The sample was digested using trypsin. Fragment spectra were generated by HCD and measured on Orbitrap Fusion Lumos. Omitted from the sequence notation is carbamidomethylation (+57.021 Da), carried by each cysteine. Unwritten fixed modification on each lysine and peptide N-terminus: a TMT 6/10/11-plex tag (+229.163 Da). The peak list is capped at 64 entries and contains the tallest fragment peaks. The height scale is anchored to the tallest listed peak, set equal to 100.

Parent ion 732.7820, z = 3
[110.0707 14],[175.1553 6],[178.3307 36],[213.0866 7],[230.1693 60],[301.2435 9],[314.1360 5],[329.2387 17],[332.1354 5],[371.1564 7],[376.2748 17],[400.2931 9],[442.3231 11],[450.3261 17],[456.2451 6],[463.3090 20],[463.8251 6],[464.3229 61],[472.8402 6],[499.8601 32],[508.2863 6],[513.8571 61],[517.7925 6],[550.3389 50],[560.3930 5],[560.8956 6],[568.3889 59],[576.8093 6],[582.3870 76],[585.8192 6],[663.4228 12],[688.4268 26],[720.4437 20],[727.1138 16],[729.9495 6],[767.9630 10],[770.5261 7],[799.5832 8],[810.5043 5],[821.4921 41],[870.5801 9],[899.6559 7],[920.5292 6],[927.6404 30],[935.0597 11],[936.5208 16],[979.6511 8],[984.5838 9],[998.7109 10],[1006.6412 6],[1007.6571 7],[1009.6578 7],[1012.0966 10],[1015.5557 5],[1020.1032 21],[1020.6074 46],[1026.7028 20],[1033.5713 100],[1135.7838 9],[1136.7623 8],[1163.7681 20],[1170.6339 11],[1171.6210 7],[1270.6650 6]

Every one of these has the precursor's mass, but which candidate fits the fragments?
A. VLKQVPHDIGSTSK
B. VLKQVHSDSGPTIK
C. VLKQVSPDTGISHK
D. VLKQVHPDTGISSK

VLKQVHPDTGISSK, choice D.

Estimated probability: 0.99
Assignments: 110.0707 immonium H, 213.0866 internal PD, 230.1693 intact tag, 301.2435 a1+, 314.1360 internal PDT, 329.2387 b1+, 371.1564 internal PDTG, 376.2748 y1+, 400.2931 b3++, 442.3231 b2+, 463.3090 y2+, 464.3229 b4++, 508.2863 y8-H2O++, 513.8571 b5++, 550.3389 y3+, 576.8093 y9-H2O++, 582.3870 b6++, 585.8192 y9++, 663.4228 y4+, 688.4268 b8++, 720.4437 y5+, 727.1138 prec-NH3+++, 729.9495 b9-H2O++, 799.5832 b3+, 821.4921 y6+, 927.6404 b4+, 936.5208 y7+, 998.7109 a5+, 1015.5557 y8-H2O+, 1026.7028 b5+, 1033.5713 y8+, 1163.7681 b6+, 1170.6339 y9+